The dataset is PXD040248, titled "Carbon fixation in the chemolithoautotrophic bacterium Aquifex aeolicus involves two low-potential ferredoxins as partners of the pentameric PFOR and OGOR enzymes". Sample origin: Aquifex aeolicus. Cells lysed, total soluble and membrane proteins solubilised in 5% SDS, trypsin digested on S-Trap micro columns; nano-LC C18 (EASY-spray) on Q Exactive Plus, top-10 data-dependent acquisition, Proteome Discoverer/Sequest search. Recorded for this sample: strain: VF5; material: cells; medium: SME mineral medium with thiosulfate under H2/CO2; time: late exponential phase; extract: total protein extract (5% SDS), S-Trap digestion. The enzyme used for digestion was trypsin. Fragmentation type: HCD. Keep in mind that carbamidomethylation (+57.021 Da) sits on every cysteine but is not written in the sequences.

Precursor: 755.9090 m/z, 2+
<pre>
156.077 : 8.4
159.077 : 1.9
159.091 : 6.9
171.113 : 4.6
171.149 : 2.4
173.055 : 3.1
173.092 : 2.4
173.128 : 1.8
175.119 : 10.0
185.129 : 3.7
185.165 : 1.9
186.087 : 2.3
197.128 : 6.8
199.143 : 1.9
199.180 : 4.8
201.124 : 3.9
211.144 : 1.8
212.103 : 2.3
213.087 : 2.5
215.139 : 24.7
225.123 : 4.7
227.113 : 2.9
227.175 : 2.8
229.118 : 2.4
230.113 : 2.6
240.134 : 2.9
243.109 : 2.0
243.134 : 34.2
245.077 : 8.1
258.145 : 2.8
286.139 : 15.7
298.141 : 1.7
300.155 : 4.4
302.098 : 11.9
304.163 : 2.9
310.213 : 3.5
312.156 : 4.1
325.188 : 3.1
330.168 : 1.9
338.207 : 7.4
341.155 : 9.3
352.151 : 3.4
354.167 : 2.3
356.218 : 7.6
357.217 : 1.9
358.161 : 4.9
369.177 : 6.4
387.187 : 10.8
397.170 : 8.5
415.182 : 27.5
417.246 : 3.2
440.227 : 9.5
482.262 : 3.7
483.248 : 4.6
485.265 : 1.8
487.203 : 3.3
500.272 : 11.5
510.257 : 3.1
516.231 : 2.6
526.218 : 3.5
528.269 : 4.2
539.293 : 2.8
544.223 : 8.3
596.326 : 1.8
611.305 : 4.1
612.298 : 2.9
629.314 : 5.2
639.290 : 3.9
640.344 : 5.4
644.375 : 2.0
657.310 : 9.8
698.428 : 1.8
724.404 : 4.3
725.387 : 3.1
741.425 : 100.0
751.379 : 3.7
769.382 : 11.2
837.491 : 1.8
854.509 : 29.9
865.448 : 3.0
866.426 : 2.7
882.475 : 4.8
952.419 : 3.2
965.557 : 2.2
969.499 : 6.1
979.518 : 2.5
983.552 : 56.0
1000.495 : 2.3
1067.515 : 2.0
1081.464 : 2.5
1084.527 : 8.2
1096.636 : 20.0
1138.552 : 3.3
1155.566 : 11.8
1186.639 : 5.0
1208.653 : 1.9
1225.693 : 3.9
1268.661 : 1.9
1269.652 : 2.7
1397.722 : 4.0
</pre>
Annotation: {"175.119": "y1 +R", "304.163": "y2 +E", "417.246": "y3 +I", "644.375": "y5 +NL", "741.425": "y6 +P", "854.509": "y7 +I", "983.552": "y8 +E", "1096.636": "y9 +I", "1397.722": "y12 +GDE", "171.113": "b2 +LG", "286.139": "b3 +D", "415.182": "b4 +E", "528.269": "b5 +I", "657.310": "b6 +E", "724.404": "y6-NH3", "837.491": "y7-NH3", "1208.653": "y10-NH3", "397.170": "b4-H2O", "510.257": "b5-H2O", "258.145": "a3", "387.187": "a4", "500.272": "a5", "629.314": "a6", "173.055": "internal GD", "199.180": "internal LI-CO", "211.144": "internal IP", "212.103": "internal PN", "215.139": "internal EI-CO", "225.123": "internal EI-H2O", "227.175": "internal LI", "243.134": "internal EI", "245.077": "internal DE", "302.098": "internal GDE", "325.188": "internal IPN", "338.207": "internal IEI-H2O", "356.218": "internal IEI", "358.161": "internal DEI", "487.203": "internal DEIE"}
Match: LGDEIEIPNLIER (confidence 99%)
Chemical formula: C66H111N17O23
Precursor mass error: -0.3 ppm
Cleavages seen: 11 of 12
Order taken from the database: N9-L10